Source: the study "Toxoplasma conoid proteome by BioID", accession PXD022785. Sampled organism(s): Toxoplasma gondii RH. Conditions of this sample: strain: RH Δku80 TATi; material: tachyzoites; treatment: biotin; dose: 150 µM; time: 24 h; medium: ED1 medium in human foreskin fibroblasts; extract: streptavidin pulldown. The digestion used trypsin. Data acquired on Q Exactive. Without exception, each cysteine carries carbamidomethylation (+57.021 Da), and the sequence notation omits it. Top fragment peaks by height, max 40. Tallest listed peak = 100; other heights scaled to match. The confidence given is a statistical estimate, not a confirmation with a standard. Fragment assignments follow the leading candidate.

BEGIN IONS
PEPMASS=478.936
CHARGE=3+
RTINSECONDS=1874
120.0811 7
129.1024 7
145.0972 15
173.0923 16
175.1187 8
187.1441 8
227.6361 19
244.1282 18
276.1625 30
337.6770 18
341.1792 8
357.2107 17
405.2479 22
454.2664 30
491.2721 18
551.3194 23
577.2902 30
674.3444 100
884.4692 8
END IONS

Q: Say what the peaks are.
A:
145.0972  a2+
173.0923  b2+
175.1187  y1+
244.1282  b3+
337.6770  y6++
357.2107  b4+
405.2479  internal IPPP
454.2664  b5+
491.2721  y9++
551.3194  b6+
577.2902  y5+
674.3444  y6+
884.4692  y8+

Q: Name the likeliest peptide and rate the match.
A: TAAIPPPLPSSVER (confident, 99%)

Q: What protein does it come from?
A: pyruvate carboxylase (BN1205_032410, V4YQK1), residues 709 to 722.

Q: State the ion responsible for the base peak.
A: At m/z 674.3444 the ion is y6+, which denotes the last 6 residues (PSSVER), charge 1+.